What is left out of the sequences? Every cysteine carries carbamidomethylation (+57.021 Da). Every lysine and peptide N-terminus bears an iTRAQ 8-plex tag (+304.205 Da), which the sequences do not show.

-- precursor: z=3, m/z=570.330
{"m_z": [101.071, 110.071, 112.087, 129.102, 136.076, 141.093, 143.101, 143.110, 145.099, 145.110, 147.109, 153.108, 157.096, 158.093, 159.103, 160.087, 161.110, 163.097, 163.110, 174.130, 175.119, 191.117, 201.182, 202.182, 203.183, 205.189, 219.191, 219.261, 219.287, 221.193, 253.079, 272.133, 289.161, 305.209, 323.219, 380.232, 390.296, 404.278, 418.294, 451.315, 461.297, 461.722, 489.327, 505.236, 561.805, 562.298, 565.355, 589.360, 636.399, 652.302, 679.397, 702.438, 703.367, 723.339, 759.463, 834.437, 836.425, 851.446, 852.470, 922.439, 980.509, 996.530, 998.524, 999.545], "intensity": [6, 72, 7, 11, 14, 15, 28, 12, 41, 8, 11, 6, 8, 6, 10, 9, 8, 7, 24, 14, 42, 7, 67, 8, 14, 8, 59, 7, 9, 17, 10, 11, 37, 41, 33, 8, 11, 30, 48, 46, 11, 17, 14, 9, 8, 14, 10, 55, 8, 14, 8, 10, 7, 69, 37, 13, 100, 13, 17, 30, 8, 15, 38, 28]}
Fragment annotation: y1 (451.32) | y2 (565.36) | y3 (679.40) | y5 (851.45) | b1 (404.28) | b2 (461.30) | b3 (589.36) | b4 (702.44) | b5 (759.46) | immonium Q (101.07) | whole tag (305.21)
Top candidate: VGQLGVGDNNK (secure, 99%)
Modified residues: only the fixed ones | Chemical formula: C59[13C]14H125N21[15N]2O23 | Theoretical neutral mass: 1707.9729 Da | Matched intensity: 19% | Bonds covered: 9 of 10 | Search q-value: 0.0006 | Precursor neutral mass: 1707.968 Da | Order not fixed by the main ion series: G7-D8

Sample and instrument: In terms of species, the sample is from Penaeus vannamei. Recorded for this sample: material: hepatopancreas; treatment: white spot syndrome virus infection; time: 12 h post infection. Proteins were subjected to digestion with trypsin. Acquired on Q Exactive HF.